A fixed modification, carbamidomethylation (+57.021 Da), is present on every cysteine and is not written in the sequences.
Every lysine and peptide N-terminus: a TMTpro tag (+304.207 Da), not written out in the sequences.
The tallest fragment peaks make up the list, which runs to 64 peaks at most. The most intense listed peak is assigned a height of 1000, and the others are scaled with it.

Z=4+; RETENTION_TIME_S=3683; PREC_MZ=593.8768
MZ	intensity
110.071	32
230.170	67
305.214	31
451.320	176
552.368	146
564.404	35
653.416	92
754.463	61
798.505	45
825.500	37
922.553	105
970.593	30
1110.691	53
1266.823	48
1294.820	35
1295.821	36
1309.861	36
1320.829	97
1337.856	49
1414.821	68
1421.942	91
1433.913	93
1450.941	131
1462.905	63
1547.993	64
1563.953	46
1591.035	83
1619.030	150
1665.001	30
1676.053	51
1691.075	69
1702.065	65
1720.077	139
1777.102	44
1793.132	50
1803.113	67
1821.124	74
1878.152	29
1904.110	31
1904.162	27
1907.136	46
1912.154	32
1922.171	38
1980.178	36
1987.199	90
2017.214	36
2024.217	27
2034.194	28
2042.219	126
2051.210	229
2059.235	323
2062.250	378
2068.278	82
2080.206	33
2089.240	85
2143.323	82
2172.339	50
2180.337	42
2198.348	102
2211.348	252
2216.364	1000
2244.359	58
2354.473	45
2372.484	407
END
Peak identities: 451.320 is y_1 +K | 552.368 is y_2 +T | 653.416 is y_3 +T | 754.463 is y_4 +T | 825.500 is y_5 +A | 922.553 is y_6 +P | 1337.856 is b_6 | 1450.941 is b_7 +L | 1547.993 is b_8 +P | 1619.030 is b_9 +A | 1720.077 is b_10 +T | 1821.124 is b_11 +T | 1922.171 is b_12 +T | 1110.691 is b_4-NH3 | 1320.829 is b_6-NH3 | 1433.913 is b_7-NH3 | 1702.065 is b_10-H2O | 1803.113 is b_11-H2O | 1904.162 is b_12-H2O | 1309.861 is a_6 | 1591.035 is a_9 | 1793.132 is a_11 | 2372.484 is prec | 305.214 is intact tag
Candidates:
  KFSRPLLPATTTK: very strong, 99%
Chemical formula: C91[13C]21H189N21[15N]6O27
Calculated mass: 2371.4773 Da
Precursor mass error: +0.3 ppm
Matched intensity: 36%
Backbone bonds with an ion: 7 of 12
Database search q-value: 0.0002
Protein match: Pleckstrin and Sec7 domain containing 3 (Psd3, A0A8I5Y8H6)
Position in protein: 1162-1174
Taxon: Rattus norvegicus
Order not fixed by the main ion series: K1-L6

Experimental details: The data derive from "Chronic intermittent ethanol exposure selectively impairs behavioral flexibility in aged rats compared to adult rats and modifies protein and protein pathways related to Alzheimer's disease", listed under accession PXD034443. The sample was prepared from Rattus norvegicus. Recorded for this sample: material: hippocampus; time: young adult (8 weeks old at start); tmt mix: ethanol gavage and water gavage rats; fraction: 5. Digested with trypsin. Instrument | Q Exactive HF.